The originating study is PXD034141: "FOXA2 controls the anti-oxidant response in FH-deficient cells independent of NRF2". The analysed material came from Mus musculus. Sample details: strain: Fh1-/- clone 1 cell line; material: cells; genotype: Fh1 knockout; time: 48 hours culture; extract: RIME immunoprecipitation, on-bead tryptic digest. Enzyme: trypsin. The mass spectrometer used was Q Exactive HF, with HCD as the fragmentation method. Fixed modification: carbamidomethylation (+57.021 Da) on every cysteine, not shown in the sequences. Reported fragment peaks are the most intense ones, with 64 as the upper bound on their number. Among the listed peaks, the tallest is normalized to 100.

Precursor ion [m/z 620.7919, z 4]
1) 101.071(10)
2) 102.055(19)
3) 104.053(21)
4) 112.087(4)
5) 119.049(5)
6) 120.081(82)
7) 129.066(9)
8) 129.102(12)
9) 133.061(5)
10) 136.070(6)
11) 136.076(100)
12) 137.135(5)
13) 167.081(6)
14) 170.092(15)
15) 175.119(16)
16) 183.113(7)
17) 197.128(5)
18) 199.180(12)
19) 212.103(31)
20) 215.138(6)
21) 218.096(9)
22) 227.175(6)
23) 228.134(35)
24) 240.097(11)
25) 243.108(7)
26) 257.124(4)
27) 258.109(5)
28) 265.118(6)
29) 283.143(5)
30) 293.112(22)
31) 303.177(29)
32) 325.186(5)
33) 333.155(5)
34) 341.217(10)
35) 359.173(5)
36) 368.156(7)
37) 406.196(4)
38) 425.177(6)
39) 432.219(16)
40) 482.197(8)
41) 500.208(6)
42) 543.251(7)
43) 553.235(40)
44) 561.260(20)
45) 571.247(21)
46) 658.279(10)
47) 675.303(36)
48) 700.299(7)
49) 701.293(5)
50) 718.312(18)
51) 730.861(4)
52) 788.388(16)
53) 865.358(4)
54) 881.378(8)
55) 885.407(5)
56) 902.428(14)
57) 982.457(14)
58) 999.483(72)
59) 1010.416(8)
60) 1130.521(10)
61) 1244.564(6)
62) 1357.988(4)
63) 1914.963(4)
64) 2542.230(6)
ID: EQQNAFYEILNMPNLNEEQR (confident, 99%)
PTMs: none | Chemical formula: C106H162N30O37S | Precursor mass error: -2.1 ppm | Backbone bonds with an ion: 16 of 19 | Protein: Immunoglobulin G-binding protein A (spa, P38507) | Protein positions: 161-180 | Taxon: Staphylococcus aureus
Interpreted peaks:
101.071,imm Q
102.055,a1+
104.053,imm M
112.087,imm R-NH3
120.081,imm F
136.076,imm Y
175.119,y1+
199.180,internal-IL-CO
212.103,internal-PN
227.175,internal-IL
228.134,internal-LN
240.097,b2-H2O+
243.108,internal-QN
257.124,internal-QQ
258.109,b2+
265.118,internal-YE-CO
293.112,internal-YE
303.177,y2+
325.186,internal-PNL
333.155,internal-NAF
341.217,internal-ILN
359.173,internal-LNM
368.156,b3-H2O+
406.196,internal-YEI
432.219,y3+
482.197,b4-H2O+
500.208,b4+
543.251,y4-H2O+
553.235,b5-H2O+
561.260,y4+
571.247,b5+
658.279,y5-NH3+
675.303,y5+
700.299,b6-H2O+
701.293,b6-NH3+
718.312,b6+
788.388,y6+
881.378,b7+
885.407,y7-NH3+
902.428,y7+
982.457,y8-NH3+
999.483,y8+
1010.416,b8+
1130.521,y9+
1244.564,y10+